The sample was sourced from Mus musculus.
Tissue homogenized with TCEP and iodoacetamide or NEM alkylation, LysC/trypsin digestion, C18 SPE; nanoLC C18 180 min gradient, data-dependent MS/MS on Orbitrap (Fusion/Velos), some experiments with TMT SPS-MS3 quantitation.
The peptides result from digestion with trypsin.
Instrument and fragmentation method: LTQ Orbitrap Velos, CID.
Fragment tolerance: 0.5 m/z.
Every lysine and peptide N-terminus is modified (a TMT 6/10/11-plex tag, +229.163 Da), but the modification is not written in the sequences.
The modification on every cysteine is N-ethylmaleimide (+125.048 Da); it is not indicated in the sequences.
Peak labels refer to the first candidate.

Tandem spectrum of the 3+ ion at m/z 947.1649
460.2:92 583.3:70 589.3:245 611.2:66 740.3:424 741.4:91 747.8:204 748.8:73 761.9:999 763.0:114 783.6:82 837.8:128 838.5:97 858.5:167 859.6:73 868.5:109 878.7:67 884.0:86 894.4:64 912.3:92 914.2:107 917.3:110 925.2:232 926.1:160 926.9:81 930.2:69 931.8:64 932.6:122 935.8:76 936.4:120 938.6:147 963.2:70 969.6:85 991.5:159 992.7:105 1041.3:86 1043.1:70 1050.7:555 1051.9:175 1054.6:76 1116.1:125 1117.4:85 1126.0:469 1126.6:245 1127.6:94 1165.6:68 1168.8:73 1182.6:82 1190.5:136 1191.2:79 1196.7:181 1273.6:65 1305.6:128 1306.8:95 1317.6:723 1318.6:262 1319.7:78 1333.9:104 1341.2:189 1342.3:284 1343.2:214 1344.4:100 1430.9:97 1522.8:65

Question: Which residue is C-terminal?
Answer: It is arginine (R).

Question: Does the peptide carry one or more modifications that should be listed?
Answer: None to report.

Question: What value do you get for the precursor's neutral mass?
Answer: The m/z less the proton mass (1.00728), all multiplied by 3, is 2838.473 Da.

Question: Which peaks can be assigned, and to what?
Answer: 460.2 (y4), 589.3 (y5 +E), 858.5 (y8 +PGD), 1317.6 (y13), 837.8 (y14²⁺ +K), 930.2 (y16²⁺ +AL), 1050.7 (y19²⁺ +PGS), 1196.7 (y21²⁺ +YE), 740.3 (b4), 894.4 (b6 +PG), 1165.6 (b9 +SAL), 1522.8 (b10 +K), 761.9 (b10²⁺), 884.0 (b12²⁺ +PF), 991.5 (b15²⁺ +GGT), 1126.0 (b18²⁺ +PGD), 1190.5 (b19²⁺ +E), 1273.6 (b21-H2O²⁺), 583.3 (a3), 741.4 (b4 iso1), 859.6 (y8 iso1), 1318.6 (y13 iso1)

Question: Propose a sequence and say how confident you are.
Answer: SMYEPGSALKPFGGTPGDELATR, firm

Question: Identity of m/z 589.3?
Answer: Assignment for m/z 589.3: y5, i.e. the last 5 residues (ELATR), charge 1+.

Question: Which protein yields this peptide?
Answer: ARF GTPase-activating protein GIT1 (Git1, Q68FF6), residues 517 to 539.